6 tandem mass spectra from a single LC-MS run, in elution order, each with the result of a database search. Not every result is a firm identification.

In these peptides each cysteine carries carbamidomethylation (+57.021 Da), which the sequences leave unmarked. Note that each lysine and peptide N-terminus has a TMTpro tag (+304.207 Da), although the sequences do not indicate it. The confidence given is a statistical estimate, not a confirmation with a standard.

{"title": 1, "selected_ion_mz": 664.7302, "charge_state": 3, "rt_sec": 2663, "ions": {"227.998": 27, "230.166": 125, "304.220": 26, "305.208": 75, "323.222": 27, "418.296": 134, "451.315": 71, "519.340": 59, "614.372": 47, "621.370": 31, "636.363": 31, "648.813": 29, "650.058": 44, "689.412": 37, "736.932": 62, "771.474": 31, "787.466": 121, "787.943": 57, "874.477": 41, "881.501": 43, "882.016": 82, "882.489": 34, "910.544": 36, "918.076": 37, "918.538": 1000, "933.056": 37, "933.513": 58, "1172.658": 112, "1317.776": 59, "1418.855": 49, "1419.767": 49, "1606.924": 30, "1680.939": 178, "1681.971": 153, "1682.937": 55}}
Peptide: ITPEEAKYK with an M+1 precursor (confidence 0.99)
Matched peaks: y1+ at 451.315, y2+ at 614.372, y7++ at 736.932, y8++ at 787.466, b1+ at 418.296, b2+ at 519.340, b5+ at 874.477, b7++ at 689.412

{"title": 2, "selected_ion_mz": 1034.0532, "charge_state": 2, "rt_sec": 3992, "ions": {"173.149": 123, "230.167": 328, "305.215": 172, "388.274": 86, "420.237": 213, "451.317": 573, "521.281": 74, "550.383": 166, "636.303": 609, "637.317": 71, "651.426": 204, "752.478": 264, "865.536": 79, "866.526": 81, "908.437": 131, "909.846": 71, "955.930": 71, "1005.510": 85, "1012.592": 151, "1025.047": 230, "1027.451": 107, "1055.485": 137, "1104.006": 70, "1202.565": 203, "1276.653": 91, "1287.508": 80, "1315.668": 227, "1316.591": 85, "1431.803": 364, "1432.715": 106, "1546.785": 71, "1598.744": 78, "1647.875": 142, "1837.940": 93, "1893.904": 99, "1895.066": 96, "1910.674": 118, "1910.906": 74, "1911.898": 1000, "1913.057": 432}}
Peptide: DTN[Deamidated]GSQFFITTVK (confidence 0.99)
Matched peaks: y1+ at 451.317, y2+ at 550.383, y3+ at 651.426, y4+ at 752.478, y10+ at 1431.803, y12+ at 1647.875, b1+ at 420.237, b2+ at 521.281, b3+ at 636.303, b7+ at 1055.485, b8+ at 1202.565, p-H2O++ at 1025.047

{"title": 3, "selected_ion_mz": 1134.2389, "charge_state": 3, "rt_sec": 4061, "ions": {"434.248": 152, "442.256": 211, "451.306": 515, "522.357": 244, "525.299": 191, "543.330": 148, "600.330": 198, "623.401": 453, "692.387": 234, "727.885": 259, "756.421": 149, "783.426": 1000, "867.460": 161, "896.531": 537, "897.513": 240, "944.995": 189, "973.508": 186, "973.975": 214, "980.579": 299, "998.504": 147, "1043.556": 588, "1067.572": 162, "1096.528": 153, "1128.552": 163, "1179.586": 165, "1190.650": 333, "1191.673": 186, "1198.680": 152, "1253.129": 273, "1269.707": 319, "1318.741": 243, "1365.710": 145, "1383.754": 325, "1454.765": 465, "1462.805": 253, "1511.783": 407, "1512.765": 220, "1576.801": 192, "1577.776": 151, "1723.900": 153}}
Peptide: HTGPGILSMANAGPNTN[Deamidated]GSQFFICTAK (confidence 0.65) / HTGPGILSMANAGPN[Deamidated]TNGSQFFICTAK (confidence 0.25) / HTGPGILSMANAGPNTNGSQFFICTAK with an M+1 precursor (confidence 0.05)
Matched peaks for the first candidate: y2+ at 522.357, y3+ at 623.401, y4+ at 783.426, y5+ at 896.531, y7+ at 1190.650, y8+ at 1318.741, y11+ at 1577.776, y15++ at 973.975, b2+ at 543.330, b6++ at 434.248, b7+ at 980.579, b9+ at 1198.680, b10+ at 1269.707, b11+ at 1383.754, b12+ at 1454.765, b12++ at 727.885, b13+ at 1511.783, b18++ at 998.504, b21++ at 1179.586, b22++ at 1253.129, b8-H2O++ at 525.299, b11-H2O+ at 1365.710, p-NH3+++ at 1128.552

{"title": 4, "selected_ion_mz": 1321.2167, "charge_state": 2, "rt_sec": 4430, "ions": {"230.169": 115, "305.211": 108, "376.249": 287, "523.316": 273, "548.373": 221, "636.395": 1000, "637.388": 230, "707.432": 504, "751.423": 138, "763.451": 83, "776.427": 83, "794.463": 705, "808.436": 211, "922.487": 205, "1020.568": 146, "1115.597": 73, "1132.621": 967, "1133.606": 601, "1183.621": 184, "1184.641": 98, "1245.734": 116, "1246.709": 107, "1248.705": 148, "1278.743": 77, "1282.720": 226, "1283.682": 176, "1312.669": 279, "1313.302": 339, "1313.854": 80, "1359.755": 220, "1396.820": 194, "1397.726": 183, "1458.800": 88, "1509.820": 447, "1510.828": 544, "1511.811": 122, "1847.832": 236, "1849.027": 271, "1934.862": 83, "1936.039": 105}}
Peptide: AFLASPEYVNLPINGNGKQ[Deamidated] (confidence 0.65) / AFLASPEYVNLPINGN[Deamidated]GKQ (confidence 0.25)
These differ only in where the modification sits.
Matched peaks for the first candidate: y3+ at 637.388, y4+ at 751.423, y5+ at 808.436, y6+ at 922.487, y8+ at 1132.621, y9+ at 1245.734, y10+ at 1359.755, y11+ at 1458.800, y18++ at 1133.606, b1+ at 376.249, b2+ at 523.316, b3+ at 636.395, b4+ at 707.432, b5+ at 794.463, b7+ at 1020.568, b8+ at 1183.621, b9+ at 1282.720, b11+ at 1509.820, y8-NH3+ at 1115.597, tag ion at 305.211, b11+ M+1 at 1510.828

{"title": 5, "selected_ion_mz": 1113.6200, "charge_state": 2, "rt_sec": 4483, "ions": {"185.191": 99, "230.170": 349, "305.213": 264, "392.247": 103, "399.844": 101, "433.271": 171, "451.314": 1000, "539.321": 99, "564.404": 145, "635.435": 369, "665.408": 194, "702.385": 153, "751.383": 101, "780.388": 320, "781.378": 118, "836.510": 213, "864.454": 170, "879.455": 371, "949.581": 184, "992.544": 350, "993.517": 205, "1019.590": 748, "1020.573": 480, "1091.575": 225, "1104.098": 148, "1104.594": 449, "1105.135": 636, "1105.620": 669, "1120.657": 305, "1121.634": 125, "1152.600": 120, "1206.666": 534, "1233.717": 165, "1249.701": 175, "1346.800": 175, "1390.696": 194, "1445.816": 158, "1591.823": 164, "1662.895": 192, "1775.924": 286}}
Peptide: QMTDVLLTPATDALK with an M+1 precursor (confidence 0.80) / something else (confidence 0.20)
Matched peaks: y1+ at 451.314, y2+ at 564.404, y3+ at 635.435, y7+ at 1019.590, y8+ at 1120.657, y9+ at 1233.717, y10+ at 1346.800, b1+ at 433.271, b4+ at 780.388, b5+ at 879.455, b6+ at 992.544, b7+ at 1105.620, b8+ at 1206.666, y10-NH3++ at 665.408, tag ion at 305.213

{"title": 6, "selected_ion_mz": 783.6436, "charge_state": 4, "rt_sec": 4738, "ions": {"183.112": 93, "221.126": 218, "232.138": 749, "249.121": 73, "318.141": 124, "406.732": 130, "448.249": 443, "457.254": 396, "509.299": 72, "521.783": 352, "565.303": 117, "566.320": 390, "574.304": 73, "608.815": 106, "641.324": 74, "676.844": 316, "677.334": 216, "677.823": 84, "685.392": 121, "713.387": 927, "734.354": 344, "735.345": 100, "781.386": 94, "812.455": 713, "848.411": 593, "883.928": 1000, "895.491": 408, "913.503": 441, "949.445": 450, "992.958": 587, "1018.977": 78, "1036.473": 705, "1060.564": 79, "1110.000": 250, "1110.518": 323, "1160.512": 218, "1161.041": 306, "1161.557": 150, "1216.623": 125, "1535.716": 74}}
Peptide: GFGFVCFSSPEEATKAVTEMNGR with an M+2 precursor (confidence 0.35) / GFGFVCFSSPEEATKAVTEMN[Deamidated]GR with an M+1 precursor (confidence 0.25) / something else (confidence 0.40)
A deamidated peptide is hard to tell from a heavier isotope of the unmodified one.
Matched peaks for the first candidate: y2+ at 232.138, b2+ at 509.299, b3+ at 566.320, b4+ at 713.387, b5+ at 812.455, a4+ at 685.392

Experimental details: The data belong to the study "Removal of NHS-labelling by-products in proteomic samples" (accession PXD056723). Species listed for the study: Homo sapiens and Bos taurus. Tryptic digests labelled with TMTpro, quenched/treated with Tris, hydroxylamine or methylamine (or methanol, ammonium hydroxide for protein mix, 3 h); channels pooled and phosphopeptides enriched with magnetic Zr IMAC beads; LC-MS/MS on Orbitrap Ascend. Sample details: strain: Expi293; material: cell line tryptic peptides; treatment: Tris quench. Proteolysis: trypsin. Instrument: Orbitrap Ascend (fragmentation by HCD).